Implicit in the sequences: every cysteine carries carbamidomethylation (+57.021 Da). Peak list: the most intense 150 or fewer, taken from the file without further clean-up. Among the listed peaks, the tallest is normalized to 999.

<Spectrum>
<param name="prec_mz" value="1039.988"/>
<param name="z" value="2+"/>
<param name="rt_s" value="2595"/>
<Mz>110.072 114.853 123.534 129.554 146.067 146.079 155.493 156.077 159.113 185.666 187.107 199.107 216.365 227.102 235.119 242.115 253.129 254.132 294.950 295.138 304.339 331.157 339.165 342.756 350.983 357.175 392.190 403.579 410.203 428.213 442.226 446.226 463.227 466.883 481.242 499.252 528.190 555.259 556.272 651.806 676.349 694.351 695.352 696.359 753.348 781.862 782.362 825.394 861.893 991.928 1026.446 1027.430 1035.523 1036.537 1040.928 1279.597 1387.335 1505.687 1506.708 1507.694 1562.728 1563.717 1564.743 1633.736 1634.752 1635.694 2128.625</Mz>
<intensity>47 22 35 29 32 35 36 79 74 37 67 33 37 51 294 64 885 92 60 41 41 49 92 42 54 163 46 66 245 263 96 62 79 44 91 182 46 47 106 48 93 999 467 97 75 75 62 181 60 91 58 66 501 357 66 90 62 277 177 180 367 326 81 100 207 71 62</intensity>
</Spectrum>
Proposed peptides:
  SVSTAAGPEDQ[+0.9840]PLMPTGSVPH 99%
PTMs: deamidation on Q11
Calculated mass: 2077.9626 Da
Protein: Leukocyte immunoglobulin-like receptor subfamily B member 4 (LILRB4, Q8NHJ6)
Protein's organism: Homo sapiens
Peak identities: 694.351 [y7]; 253.129 [y2]; 1035.523 [y10]; 695.352 [y7 M+1]; 1562.728 [y15]; 235.119 [y2-H2O]; 1505.687 [y14]; 428.213 [b5-H2O]; 499.252 [b6-H2O]; 825.394 [y8]; 357.175 [b4-H2O]; 556.272 [b7-H2O]; 1633.736 [y16]; 696.359 [y7 M+2]; 676.349 [y7-H2O]; 254.132 [y2 M+1]; 1279.597 [y12]; 156.077 [y1]; 753.348 [y14++]; 781.862 [y15++]; 159.113 [a2]; 187.107 [b2]; 1027.430 [b11-NH3]; 446.226 [b5]; 782.362 [y15++ M+1]; 1026.446 [b11-H2O]; 227.102 [int. PE]; 110.072 [H immonium]; 199.107 [int. PT]

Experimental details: Organism(s): Homo sapiens. These are HCD spectra.